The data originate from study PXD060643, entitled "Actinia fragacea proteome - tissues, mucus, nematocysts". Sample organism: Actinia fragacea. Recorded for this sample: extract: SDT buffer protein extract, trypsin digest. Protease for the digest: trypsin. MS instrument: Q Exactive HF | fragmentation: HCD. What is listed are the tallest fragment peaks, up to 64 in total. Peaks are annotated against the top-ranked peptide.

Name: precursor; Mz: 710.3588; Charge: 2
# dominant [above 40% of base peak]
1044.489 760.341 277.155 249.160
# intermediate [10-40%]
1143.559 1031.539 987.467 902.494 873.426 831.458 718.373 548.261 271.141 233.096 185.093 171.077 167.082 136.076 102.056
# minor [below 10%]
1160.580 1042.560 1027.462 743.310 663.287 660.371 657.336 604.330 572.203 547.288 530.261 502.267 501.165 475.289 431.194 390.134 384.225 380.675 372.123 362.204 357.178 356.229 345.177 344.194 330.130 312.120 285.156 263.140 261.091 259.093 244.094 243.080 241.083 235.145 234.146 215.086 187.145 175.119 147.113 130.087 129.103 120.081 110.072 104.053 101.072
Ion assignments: Y immonium at 136.076, y1 at 175.119, internal YV-CO at 235.145, a2 at 249.160, internal YV at 263.140, internal VGN at 271.141, b2 at 277.155, internal GNL at 285.156, y6^2 at 380.675, internal VGNL at 384.225, b5-NH3 at 530.261, b5 at 547.288, y4 at 548.261, b6 at 660.371, y5 at 663.287, y6-NH3 at 743.310, y6 at 760.341, y7 at 873.426, y8 at 987.467, y9-NH3 at 1027.462, y9 at 1044.489, y10 at 1143.559
Sequences that fit: {"LYVGNLPDNC(cam)VR": "99%"}
Modifications: carbamidomethylation on C10
Theoretical neutral mass: 1418.6976 Da
Mass error: +3.8 ppm
Explained intensity: 57%
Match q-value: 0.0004
Protein match: RNA-binding protein lark-like isoform X1 (LOC116299349, A0A6P8I5L5)
Observed mass: 1418.703 Da
Residues whose order the peaks leave open: L1-Y2, N9-V11
Apparently also in the isolation window: EMEEALNELQSK (2+, m/z 710.84): y1 at 147.113, y2 at 234.146, b2 at 261.091, y3 at 362.204, b3 at 390.134, y4 at 475.289, y5 at 604.330, y6 at 718.373, y7 at 831.458, y8 at 902.494, y9 at 1031.539, y10 at 1160.580